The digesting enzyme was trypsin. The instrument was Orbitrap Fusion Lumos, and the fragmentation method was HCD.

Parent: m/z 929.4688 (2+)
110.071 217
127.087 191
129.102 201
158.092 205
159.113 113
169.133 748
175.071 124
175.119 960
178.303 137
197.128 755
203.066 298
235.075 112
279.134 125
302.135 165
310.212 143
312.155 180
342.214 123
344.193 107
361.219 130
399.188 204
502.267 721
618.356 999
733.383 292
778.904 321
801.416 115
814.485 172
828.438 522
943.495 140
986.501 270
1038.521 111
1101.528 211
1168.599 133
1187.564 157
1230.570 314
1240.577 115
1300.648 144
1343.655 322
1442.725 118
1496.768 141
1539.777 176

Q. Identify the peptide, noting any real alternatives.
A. {"SDVPVIEDNRDGTVSVR": "99%"}

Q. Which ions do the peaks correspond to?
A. y1-NH3 158.092; int(VP-CO) 169.133; a2 175.071; y1 175.119; int(VP) 197.128; b2 203.066; b3 302.135; int(PVI) 310.212; int(DVP) 312.155; y3-NH3 344.193; y3 361.219; b4 399.188; y9^2 502.267; y6 618.356; y7 733.383; y14^2 778.904; y15^2 828.438; y9-NH3 986.501; y10-NH3 1101.528; y11-NH3 1230.570; b11 1240.577; y12-NH3 1343.655; y13-NH3 1442.725; y14-NH3 1539.777